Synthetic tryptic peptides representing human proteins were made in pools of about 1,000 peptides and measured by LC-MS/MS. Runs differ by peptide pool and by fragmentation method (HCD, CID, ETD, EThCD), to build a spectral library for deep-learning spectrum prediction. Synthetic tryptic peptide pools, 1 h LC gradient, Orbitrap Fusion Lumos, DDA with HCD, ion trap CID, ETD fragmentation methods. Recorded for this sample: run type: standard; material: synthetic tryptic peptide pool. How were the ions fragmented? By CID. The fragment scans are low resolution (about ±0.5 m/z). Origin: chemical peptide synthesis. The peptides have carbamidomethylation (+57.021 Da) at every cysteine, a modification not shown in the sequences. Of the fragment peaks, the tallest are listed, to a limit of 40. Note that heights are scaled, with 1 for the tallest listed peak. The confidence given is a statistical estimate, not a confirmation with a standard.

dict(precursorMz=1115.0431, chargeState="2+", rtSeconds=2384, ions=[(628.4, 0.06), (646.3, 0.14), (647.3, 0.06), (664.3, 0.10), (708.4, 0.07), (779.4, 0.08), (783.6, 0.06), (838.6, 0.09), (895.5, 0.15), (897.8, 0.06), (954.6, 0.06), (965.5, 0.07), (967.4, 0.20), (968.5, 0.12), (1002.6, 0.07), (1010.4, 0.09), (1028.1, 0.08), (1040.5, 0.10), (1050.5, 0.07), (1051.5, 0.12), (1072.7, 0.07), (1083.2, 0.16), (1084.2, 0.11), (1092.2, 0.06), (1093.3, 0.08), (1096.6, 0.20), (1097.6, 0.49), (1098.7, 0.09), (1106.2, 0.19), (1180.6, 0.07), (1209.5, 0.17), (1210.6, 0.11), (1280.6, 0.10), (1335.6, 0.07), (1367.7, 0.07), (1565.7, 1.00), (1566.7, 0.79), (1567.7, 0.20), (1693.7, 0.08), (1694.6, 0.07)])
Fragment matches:
- y(7), 708.4
- y(8), 779.4
- y(10), 967.4
- y(11), 1096.6
- y(12), 1209.5
- y(13), 1280.6
- y(14), 1367.7
- y(16), 1565.7
- y(16)^2, 783.6
- y(17), 1693.7
- y(18)^2, 897.8
- y(19)^2, 954.6
- y(20)^2, 1028.1
- b(6), 664.3
- y(17)-H2O^2, 838.6
- b(6)-H2O, 646.3
- b(10)-H2O, 1002.6
- prec-H2O^2, 1106.2
- y(10) isotope, 968.5
- y(12) isotope, 1210.6
- y(16) isotope, 1566.7
- y(17) isotope, 1694.6
Ranked matches:
1) SSFLTQPTSALESTACGSASVK, probability 0.99
Modifications: only the fixed ones; Calculated mass: 2228.0631 Da; Mass error: +3.8 ppm; Explained intensity: 65%; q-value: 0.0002